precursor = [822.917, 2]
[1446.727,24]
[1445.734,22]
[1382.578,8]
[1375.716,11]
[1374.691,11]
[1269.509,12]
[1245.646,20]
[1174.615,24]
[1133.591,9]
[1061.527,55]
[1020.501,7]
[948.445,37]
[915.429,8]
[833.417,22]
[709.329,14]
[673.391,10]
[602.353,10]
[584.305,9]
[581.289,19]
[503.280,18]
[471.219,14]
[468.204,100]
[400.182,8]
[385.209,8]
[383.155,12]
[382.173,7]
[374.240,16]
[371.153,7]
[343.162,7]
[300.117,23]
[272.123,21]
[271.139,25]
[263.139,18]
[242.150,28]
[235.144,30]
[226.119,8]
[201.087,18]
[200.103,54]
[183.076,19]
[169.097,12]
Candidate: AQAEAILDC[Carbamidomethyl]AVENIK
Confidence: almost certain
Next best: -
Modified residues: carbamidomethylation on C9
Elemental formula: C69H117N19O25S
Monoisotopic mass: 1643.8189 Da
Explained intensity: 60%
Backbone bonds with an ion: 11 of 14
Protein: DNA-binding protein (B9G79_02555, A0A1Z3N4X0)
Taxon: Bdellovibrio bacteriovorus
Order taken from the database: A1-Q2, N13-K15
Matched peaks: 183.08: b2-NH3, 200.10: b2, 201.09: AE internal, 271.14: b3, 272.12: AEA internal, 343.16: VEN internal, 374.24: y3, 382.17: b4-H2O, 383.16: b4-NH3, 385.21: AEAI internal, 400.18: b4, 471.22: b5, 503.28: y4, 584.31: b6, 602.35: y5, 673.39: y6, 833.42: y7, 948.45: y8, 1061.53: y9, 1174.62: y10, 1245.65: y11, 1374.69: y12, 1445.73: y13, 1446.73: y13 iso1

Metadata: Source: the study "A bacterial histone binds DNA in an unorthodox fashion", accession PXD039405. The sample: organism: Bdellovibrio bacteriovorus; material: cells; extract: whole cell extract; method: Q Exactive, HCD, 120 min gradient. Cleaved with trypsin. Method used for fragmentation: HCD.